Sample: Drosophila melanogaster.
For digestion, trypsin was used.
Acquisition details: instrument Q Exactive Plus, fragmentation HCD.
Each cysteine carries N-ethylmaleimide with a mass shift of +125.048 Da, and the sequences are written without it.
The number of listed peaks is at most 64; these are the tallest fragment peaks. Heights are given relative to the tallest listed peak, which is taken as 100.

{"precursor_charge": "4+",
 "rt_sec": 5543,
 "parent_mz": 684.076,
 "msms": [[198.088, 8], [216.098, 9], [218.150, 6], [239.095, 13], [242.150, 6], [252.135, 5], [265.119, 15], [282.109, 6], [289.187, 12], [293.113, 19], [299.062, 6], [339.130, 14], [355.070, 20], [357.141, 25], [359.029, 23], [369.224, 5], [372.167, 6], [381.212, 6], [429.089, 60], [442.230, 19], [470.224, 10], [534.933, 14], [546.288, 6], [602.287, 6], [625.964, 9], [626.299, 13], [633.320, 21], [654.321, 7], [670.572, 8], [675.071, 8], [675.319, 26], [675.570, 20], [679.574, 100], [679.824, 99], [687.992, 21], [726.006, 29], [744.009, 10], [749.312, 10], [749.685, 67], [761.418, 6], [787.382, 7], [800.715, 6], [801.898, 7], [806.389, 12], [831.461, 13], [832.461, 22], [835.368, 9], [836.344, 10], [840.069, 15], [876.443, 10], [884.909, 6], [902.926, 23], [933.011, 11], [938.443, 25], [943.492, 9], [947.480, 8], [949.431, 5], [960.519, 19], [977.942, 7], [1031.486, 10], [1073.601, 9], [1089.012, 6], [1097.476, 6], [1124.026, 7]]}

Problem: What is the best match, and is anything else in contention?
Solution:
- QSTGIANWASDNRDGNVADKSAADAAK 99%

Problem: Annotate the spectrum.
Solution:
198.088,b2-H2O
216.098,b2
218.150,y2
242.150,int GIA
289.187,y3
357.141,b4-NH3
372.167,int ANW
381.212,y8^2
470.224,b5-NH3
534.933,y16^3
546.288,y6
602.287,y18^3
625.964,y19^3
626.299,y19^3 M+1
633.320,y7
654.321,b7-H2O
679.574,precursor-H2O^4
679.824,precursor-NH3^4
687.992,y20^3
726.006,y21^3
749.685,y22^3
761.418,y8
787.382,y23^3
801.898,y16^2
806.389,y24^3
835.368,b16-H2O^2
840.069,y25^3
876.443,y9
884.909,b17-H2O^2
902.926,y18^2
938.443,y19^2
947.480,y10
977.942,b19-H2O^2
1031.486,y20^2
1124.026,y22^2

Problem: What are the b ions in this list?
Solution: b2.

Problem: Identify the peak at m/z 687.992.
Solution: You are looking at y20^3 at m/z 687.992, which corresponds to the last 20 residues (WASDNRDGNVADKSAADAAK), charge 3+.